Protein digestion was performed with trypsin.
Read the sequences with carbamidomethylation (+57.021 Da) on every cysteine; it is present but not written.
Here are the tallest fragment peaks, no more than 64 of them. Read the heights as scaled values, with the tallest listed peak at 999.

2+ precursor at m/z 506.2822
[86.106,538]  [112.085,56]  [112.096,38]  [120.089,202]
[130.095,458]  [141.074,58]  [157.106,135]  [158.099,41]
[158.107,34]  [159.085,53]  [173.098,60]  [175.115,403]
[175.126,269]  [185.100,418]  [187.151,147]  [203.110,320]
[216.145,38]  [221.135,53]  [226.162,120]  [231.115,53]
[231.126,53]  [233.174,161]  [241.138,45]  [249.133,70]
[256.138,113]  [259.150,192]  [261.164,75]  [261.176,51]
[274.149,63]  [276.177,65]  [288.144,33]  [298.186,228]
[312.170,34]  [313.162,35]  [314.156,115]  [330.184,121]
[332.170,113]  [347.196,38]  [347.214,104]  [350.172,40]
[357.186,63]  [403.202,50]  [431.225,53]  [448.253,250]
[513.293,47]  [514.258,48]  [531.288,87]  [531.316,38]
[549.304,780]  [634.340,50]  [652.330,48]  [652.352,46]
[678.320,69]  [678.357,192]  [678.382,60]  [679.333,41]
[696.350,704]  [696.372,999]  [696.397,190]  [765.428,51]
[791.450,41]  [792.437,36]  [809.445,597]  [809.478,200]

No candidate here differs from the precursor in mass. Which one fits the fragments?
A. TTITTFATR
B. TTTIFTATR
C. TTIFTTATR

C fits best. The matched b and y ions number 2 for A, 2 for B and 4 for C.

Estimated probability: 0.99
Identified fragments: 696.372 y(6); 549.304 y(5); 809.445 y(7); 448.253 y(4); 678.357 y(6)-H2O; 330.184 y(3)-NH3; 531.288 y(5)-H2O; 431.225 y(4)-NH3; 679.333 y(6)-NH3; 791.450 y(7)-H2O; 350.172 internal FTT; 792.437 y(7)-NH3